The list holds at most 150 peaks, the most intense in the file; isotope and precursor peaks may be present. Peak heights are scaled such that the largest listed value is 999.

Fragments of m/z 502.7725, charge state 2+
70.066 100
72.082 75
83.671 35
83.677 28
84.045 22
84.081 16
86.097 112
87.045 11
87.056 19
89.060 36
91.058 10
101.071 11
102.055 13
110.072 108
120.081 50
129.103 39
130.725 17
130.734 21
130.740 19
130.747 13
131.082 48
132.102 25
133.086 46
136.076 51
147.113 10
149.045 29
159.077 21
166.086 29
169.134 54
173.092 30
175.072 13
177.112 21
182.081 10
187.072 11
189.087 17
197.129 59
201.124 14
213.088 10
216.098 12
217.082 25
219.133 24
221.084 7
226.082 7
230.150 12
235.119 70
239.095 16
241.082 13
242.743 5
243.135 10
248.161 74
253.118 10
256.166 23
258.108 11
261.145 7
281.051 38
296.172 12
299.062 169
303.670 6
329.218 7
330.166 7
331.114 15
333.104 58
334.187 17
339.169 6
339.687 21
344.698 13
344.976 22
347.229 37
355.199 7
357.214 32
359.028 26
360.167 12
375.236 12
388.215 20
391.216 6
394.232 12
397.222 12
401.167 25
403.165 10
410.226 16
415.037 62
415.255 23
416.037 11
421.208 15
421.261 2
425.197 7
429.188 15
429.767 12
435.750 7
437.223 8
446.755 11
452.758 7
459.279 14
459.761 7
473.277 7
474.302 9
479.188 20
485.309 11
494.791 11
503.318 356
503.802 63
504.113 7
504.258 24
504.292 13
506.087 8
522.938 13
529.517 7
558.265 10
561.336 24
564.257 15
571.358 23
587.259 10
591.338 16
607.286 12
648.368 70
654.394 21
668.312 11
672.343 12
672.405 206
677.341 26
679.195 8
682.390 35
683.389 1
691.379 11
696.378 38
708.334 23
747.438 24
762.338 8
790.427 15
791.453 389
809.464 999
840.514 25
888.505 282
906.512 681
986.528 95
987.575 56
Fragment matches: 132.102 [y1 +L] | 219.133 [y2 +S] | 375.236 [y3 +R] | 474.302 [y4 +V] | 561.336 [y5 +S] | 648.368 [y6 +S] | 747.438 [y7 +V] | 258.108 [b2 +QE] | 437.223 [b8^2] | 201.124 [y2-H2O] | 241.082 [b2-NH3] | 339.169 [b3-H2O] | 101.071 [a1] | 72.082 [Imm-V] | 84.045 [Imm-E-H2O] | 86.097 [Imm-L/I] | 102.055 [Imm-E]
Interpretation: QEVSSVRSL
Probability correct: 90%
Mods: none
Chemical formula: C41H73N13O16
Calculated monoisotopic mass: 1003.5298 Da
Precursor mass error: +0.6 ppm
Share of listed intensity explained: 8%
Backbone bonds with an ion: 7 of 8
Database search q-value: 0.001
From protein: Rho GTPase-activating protein 7 (DLC1, Q96QB1)
Location: 589-597
Species: Homo sapiens
Precursor neutral mass: 1003.530 Da
Order not fixed by the main ion series: Q1-E2

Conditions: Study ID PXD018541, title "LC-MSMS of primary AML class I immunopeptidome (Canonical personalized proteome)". Taxon: Homo sapiens. The peptides were measured without protease digestion. The instrument used was Q Exactive HF.